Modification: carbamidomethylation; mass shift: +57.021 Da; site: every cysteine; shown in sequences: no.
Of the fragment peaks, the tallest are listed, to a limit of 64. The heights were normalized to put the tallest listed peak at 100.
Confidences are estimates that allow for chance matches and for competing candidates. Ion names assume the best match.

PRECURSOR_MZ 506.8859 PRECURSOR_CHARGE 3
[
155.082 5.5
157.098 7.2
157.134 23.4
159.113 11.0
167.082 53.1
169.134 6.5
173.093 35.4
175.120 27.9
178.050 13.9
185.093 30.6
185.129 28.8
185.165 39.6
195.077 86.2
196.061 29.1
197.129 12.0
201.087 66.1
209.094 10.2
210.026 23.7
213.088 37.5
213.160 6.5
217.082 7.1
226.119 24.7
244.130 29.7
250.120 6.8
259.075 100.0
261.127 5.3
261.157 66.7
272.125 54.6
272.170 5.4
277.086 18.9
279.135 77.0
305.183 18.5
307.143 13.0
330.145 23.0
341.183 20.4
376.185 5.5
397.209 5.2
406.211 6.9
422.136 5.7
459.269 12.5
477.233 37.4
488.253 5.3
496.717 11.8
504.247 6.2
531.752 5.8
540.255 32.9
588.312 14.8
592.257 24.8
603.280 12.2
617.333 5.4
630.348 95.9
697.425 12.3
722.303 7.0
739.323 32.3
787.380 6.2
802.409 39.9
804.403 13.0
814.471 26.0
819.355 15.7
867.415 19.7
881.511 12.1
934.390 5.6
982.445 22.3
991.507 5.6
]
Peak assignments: 261.157 (y2 +NK) | 376.185 (y3 +D) | 477.233 (y4 +T) | 592.257 (y5 +D) | 739.323 (y6 +F) | 867.415 (y7 +K) | 982.445 (y8 +D) | 540.255 (y9(2+) +P) | 277.086 (b2 +EM[Oxidation]) | 244.130 (y2-17) | 722.303 (y6-17) | 213.088 (b2-64) | 259.075 (b2-18) | 422.136 (b3-18) | 341.183 (internal-PDK) | 488.253 (internal-PDKF) | 504.247 (internal-YPDK) | 603.280 (internal-PDKFD)
Possible identities:
  EM[Oxidation]YPDKFDTDNK | 99%
Calculated monoisotopic mass: 1517.6344 Da; Mass error: +1.0 ppm; Cleavages seen: 9 of 11; Protein match: Mitochondrial carrier protein (THAPSDRAFT_25808, B8CG34); Order not shown by the fragments: E1-M2, N11-K12

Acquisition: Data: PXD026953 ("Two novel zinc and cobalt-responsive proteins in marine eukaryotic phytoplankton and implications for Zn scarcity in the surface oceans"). Conditions of this sample: organism: Thalassiosira pseudonana; strain: CCMP1335; material: whole cells; treatment: cobalt added (no zinc); time: log phase; medium: EDTA-buffered trace metal seawater medium. The peptides result from digestion with trypsin. Run on Q Exactive.